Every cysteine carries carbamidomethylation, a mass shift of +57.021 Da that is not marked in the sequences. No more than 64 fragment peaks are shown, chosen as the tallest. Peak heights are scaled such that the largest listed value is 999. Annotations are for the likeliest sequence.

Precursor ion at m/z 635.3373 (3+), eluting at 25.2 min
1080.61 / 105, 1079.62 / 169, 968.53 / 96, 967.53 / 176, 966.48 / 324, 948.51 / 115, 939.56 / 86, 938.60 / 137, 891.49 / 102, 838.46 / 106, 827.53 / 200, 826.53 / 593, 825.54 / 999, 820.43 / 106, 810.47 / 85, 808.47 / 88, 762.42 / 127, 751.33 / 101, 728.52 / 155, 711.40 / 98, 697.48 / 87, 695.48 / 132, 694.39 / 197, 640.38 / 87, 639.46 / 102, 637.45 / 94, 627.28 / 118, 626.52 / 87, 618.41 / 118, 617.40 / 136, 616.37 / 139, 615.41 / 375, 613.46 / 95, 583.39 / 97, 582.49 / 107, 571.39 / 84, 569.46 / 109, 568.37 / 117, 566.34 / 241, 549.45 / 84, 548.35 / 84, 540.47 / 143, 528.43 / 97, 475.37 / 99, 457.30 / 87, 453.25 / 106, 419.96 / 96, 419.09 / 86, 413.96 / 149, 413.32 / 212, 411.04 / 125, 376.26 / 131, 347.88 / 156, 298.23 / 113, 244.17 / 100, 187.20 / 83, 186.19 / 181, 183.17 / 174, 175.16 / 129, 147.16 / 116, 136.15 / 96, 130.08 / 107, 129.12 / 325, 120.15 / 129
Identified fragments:
825.54	y8
826.53	y8+i
615.41	y6
129.12	y1-H2O
966.48	b9
566.34	b5
413.32	y8^2
694.39	b6
967.53	b9+i
1079.62	b10
347.88	b6^2
728.52	y7
540.47	b10^2
616.37	y6+i
938.60	y9
376.26	b7^2
147.16	y1
948.51	b9-H2O
838.46	b8
820.43	b8-H2O
453.25	b4
1080.61	b10+i
751.33	b7
244.17	y2
528.43	y5
419.96	b8^2
457.30	y4
939.56	y9+i
810.47	a8
548.35	b5-H2O
First choice: HGEEIQGSQLPISAGRPK [secure, 99%]
Modifications: none; Monoisotopic mass: 1902.9912 Da; Intensity explained: 60%; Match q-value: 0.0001; Species: Exaiptasia diaphana; Order not shown by the fragments: H1-E4, G15-R16

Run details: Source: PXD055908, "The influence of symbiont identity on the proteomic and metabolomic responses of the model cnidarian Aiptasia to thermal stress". The specimen is from Exaiptasia diaphana. Recorded for this sample: material: host tissue fraction (symbionts removed). Cleaved with trypsin. Data were collected with HCD fragmentation on Orbitrap Fusion Lumos. MS2 resolution: low (0.5 m/z tolerance).